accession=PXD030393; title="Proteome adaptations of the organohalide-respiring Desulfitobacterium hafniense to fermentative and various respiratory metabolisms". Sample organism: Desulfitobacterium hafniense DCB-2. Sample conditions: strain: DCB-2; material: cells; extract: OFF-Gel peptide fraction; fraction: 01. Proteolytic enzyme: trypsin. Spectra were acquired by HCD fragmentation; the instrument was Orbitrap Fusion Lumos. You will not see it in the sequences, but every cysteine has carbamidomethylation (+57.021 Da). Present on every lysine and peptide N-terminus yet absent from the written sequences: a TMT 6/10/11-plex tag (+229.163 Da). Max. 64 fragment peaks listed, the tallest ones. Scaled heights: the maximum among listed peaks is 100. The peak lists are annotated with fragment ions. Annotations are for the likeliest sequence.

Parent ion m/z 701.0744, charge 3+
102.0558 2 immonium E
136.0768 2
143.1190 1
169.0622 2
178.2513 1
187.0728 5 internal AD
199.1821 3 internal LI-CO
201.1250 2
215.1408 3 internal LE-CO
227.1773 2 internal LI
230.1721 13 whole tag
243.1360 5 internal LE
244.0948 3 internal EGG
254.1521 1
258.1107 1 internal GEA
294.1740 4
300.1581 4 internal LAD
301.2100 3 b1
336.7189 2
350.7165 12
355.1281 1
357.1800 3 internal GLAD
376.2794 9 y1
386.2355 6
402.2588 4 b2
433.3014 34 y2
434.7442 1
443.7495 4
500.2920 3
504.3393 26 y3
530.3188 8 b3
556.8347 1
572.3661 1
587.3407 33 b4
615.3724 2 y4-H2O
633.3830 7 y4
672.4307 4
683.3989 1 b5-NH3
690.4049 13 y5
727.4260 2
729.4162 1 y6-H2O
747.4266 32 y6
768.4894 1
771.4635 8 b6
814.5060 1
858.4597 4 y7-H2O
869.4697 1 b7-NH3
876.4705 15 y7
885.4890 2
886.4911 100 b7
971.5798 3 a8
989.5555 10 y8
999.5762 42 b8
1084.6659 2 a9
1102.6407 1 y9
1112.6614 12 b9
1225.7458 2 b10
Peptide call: ATQGLADLILEGGEAGK
Conf.: confident, 99%
Alternatives: none
Modifications: only the fixed ones
Elemental formula: C86[13C]8H159N21[15N]2O30
Theoretical neutral mass: 2100.1832 Da
Intensity explained: 89%
Bonds covered: 15 of 16
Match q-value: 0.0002
Protein: Phosphoglucomutase (Dhaf_2815, B8FXC0)
Location: 66-82
Observed mass: 2100.201 Da
Residues the ladder does not order: L5-A6